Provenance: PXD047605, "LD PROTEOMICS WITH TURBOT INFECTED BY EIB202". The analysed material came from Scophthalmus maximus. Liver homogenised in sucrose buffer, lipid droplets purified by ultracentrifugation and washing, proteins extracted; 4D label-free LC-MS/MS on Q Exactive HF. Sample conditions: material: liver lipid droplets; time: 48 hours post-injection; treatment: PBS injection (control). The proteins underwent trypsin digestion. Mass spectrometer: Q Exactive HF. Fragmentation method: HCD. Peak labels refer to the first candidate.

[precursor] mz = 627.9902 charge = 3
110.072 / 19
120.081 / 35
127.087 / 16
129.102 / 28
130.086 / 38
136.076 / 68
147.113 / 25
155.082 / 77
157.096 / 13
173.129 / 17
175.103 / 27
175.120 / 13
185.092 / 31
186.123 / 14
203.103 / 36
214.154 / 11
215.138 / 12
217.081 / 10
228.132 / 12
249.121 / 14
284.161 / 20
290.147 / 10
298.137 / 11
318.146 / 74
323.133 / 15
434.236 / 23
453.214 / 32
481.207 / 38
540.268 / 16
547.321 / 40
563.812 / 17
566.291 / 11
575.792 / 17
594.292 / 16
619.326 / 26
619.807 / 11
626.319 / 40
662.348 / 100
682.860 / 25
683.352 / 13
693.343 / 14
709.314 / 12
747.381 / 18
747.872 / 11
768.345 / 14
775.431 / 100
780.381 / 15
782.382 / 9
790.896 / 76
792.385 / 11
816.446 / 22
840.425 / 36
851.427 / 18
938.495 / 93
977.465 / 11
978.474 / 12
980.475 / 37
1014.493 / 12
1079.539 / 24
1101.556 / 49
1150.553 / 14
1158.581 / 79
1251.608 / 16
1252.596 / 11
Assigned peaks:
ion	m/z
y1 +R	175.120
y6	780.381
y7 +A	851.427
y8 +E	980.475
y9 +V	1079.539
y9^2	540.268
y10^2 +A	575.792
y11 +T	1251.608
y11^2	626.319
y12^2 +I	682.860
y13^2 +E	747.381
y14^2 +S	790.896
y15^2 +V	840.425
b2 +TT	203.103
y14-17^2	782.382
b2-18	185.092
b3-18	284.161
Imm-H	110.072
First choice: TTVSEITAVEASHMLHR
Posterior probability: 0.99
Molecular formula: C79H132N24O27S
Monoisotopic mass: 1880.9414 Da
Error: +3.9 ppm
Share of listed intensity explained: 26%
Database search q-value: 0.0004
Observed mass: 1880.949 Da
Residues the ladder does not order: S12-H16